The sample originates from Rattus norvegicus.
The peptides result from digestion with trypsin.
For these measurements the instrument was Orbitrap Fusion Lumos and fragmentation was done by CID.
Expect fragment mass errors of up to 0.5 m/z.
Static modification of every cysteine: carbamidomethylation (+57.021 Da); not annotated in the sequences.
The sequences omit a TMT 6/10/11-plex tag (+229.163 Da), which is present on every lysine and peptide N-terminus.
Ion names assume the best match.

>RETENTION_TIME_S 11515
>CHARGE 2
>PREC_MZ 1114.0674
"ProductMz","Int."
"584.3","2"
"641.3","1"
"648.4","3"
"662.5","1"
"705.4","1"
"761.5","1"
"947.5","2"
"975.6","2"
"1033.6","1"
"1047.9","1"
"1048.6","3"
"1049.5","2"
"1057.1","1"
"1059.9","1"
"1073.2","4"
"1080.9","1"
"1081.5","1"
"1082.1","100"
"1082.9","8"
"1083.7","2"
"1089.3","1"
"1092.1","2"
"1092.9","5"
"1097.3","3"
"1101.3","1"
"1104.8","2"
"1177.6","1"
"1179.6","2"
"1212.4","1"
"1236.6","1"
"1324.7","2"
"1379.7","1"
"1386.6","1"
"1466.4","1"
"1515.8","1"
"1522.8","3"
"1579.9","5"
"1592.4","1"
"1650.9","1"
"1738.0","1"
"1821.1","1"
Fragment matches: 947.5 [y(8)+], 1048.6 [y(9)+], 1522.8 [y(13)+], 1179.6 [b(9)+], 1049.5 [y(9)+ isotope]
Best hit: IM(ox)SAGPTFETVAESCLLR - 0.90
Modifications: oxidation on M2; Chemical formula: C93[13C]4H160N23[15N]O31S2; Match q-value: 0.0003; Protein: Purine nucleoside phosphorylase (Pnp, P85973); Peptide ends: one end was not made by the enzyme; Stretches of unproven order: I1-G5, P6-E9, V11-R18